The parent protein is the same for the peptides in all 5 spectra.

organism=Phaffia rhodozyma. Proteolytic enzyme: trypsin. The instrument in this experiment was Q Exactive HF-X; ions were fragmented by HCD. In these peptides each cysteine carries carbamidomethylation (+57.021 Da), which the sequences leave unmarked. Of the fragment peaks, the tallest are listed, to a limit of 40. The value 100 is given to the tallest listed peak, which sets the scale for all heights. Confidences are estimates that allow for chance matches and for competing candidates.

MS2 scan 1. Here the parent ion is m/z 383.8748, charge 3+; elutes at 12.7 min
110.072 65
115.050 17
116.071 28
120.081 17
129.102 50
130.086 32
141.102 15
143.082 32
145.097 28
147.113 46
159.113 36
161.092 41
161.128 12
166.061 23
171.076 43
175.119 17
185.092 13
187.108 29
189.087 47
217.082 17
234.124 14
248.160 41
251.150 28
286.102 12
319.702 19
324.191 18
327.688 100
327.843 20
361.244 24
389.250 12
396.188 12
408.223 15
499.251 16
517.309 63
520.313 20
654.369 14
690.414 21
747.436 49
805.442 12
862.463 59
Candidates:
1. VSTDGSK[GG]LTK (99%)
Interpreted peaks: y1 147.113, y2 248.160, y3 361.244, y5 690.414, y6 747.436, y7 862.463, b2 187.108, y1-H2O 129.102, y1-NH3 130.086, y2-NH3²⁺ 116.071, a2 159.113

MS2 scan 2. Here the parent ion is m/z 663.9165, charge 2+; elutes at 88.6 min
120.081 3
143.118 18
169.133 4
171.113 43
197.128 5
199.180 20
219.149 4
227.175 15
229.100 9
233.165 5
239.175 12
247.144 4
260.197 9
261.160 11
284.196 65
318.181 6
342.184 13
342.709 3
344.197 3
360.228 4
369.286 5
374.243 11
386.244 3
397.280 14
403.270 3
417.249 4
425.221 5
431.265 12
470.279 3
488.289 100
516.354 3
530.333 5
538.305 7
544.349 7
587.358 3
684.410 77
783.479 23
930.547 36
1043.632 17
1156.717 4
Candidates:
1. AVIIFVPVPMLK (99%)
Interpreted peaks: y2 260.197, y4 488.289, y5 587.358, y6 684.410, y6²⁺ 342.709, y7 783.479, y8 930.547, y9 1043.632, y10 1156.717, b2 171.113, b3 284.196, b4 397.280, b5 544.349, y4-H2O 470.279, a2 143.118, a4 369.286, a5 516.354, int VP-CO 169.133, int VP 197.128, int II-CO 199.180, int FV-CO 219.149, int II 227.175, int PM 229.100, int IF-CO 233.165, int FV 247.144, int IF 261.160, int PML 342.184, int FVP 344.197, int IFV 360.228, int IIF 374.243, int PVPM 425.221, int PVPML 538.305, immonium F 120.081

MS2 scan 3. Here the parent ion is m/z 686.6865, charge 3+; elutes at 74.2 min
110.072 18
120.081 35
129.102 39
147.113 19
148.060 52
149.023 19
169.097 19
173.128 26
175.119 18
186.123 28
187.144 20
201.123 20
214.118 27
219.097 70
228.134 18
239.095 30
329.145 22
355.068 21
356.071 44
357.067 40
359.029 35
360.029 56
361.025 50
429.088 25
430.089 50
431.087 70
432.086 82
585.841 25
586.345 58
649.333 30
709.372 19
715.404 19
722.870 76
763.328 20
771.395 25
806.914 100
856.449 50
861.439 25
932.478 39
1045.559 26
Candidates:
1. RLTGK[GG]DVHFEFPAVQAE (99%)
Interpreted peaks: y1 148.060, y2 219.097, b3²⁺ 186.123, b10²⁺ 649.333, b11²⁺ 722.870, b12²⁺ 771.395, b13²⁺ 806.914, b14²⁺ 856.449, y3-H2O 329.145, immonium H 110.072, immonium F 120.081

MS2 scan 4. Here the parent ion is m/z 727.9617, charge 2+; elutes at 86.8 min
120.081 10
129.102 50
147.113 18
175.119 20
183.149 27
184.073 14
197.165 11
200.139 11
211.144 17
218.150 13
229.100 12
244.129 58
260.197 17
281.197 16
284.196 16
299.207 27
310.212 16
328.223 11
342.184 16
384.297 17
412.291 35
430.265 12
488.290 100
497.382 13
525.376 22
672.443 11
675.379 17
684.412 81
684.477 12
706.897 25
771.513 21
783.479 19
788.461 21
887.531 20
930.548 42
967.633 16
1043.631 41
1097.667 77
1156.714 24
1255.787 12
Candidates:
1. KAVIIFVPVPMLK (99%)
Interpreted peaks: y1 147.113, y2 260.197, y4 488.290, y6 684.412, y7 783.479, y8 930.548, y9 1043.631, y10 1156.714, y11 1255.787, b2 200.139, b3 299.207, b4 412.291, b5 525.376, b6 672.443, b7 771.513, b9 967.633, y1-H2O 129.102, b3-H2O 281.197, a4 384.297, a5 497.382, int PM 229.100, int AVI 284.196, int PML 342.184, immonium F 120.081

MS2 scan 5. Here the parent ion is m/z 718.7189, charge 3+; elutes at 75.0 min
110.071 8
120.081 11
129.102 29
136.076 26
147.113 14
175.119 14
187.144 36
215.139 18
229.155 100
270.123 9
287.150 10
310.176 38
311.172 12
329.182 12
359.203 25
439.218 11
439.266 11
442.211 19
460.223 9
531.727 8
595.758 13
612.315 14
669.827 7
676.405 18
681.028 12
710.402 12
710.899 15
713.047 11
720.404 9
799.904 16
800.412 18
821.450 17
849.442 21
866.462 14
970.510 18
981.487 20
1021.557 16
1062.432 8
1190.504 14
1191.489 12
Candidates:
1. LTK[GG]VFLDNKDSNLLEYK (99%)
Interpreted peaks: y1 147.113, y2 310.176, y3 439.218, y7 866.462, y8 981.487, y10²⁺ 612.315, y11²⁺ 669.827, y13²⁺ 799.904, y14²⁺ 849.442, y15²⁺ 970.510, y16³⁺ 681.028, b2 215.139, y1-H2O 129.102, b3-H2O 439.266, a2 187.144, prec-NH3³⁺ 713.047, immonium F 120.081, immonium Y 136.076, y13²⁺ isotope 800.412

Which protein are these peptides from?
40S ribosomal protein S7 (A0A0F7SW97).

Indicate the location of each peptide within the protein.
KAVIIFVPVPMLK (61-73), AVIIFVPVPMLK (62-73), VSTDGSKLTK (147-156), LTKVFLDNKDSNLLEYK (154-170), RLTGKDVHFEFPAVQAE (180-196).

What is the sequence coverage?
Out of 196 residues, 54; that is 28%.